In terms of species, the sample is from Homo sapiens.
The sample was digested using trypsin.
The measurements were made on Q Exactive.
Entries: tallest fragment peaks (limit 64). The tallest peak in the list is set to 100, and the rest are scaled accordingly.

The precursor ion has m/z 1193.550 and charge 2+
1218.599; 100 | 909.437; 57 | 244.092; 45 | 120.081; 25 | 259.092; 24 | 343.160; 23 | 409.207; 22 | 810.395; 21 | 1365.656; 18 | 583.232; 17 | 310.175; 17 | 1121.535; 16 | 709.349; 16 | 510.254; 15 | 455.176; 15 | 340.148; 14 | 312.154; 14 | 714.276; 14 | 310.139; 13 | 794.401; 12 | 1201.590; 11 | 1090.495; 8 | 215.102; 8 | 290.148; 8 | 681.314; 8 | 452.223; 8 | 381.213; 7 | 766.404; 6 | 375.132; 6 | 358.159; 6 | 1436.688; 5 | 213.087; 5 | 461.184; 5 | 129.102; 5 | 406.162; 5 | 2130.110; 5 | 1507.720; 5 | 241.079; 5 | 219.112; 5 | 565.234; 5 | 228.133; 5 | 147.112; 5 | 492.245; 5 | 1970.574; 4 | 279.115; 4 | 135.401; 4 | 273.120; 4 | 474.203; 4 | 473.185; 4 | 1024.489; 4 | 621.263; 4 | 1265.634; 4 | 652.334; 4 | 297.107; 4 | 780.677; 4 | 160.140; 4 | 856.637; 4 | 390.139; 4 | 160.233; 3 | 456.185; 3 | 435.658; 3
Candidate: EEVDQMFAAFPPDVTGNLDYK (0.99)
Modified residues: none
Calculated monoisotopic mass: 2385.0835 Da
Cleavages seen: 14 of 20
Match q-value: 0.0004
From protein: Myosin regulatory light chain 2, ventricular/cardiac muscle isoform (MYL2, P10916)
Location: 133-153
Species: Homo sapiens
Precursor neutral mass: 2385.085 Da
Order taken from the database: Q5-F7, D13-V14, N17-D19
Fragment ions: {"y11": 1218.60, "internal DQ": 244.09, "immonium F": 120.08, "b2": 259.09, "internal VDQ": 343.16, "internal PPDV": 409.21, "y7": 810.40, "y12": 1365.66, "b5-H2O": 583.23, "y2": 310.18, "y10": 1121.54, "y6": 709.35, "internal PPDVT": 510.25, "b4-H2O": 455.18, "b3-H2O": 340.15, "internal PDV": 312.15, "b6-H2O": 714.28, "internal PPD": 310.14, "internal VD": 215.10, "internal FAA": 290.15, "internal DQM": 375.13, "b3": 358.16, "y13": 1436.69, "internal PD": 213.09, "y1-H2O": 129.10, "y14": 1507.72, "b2-H2O": 241.08, "internal FA": 219.11, "internal NL": 228.13, "y1": 147.11, "internal MF": 279.12, "internal TGN": 273.12, "b4": 473.19, "y9": 1024.49, "y5": 652.33}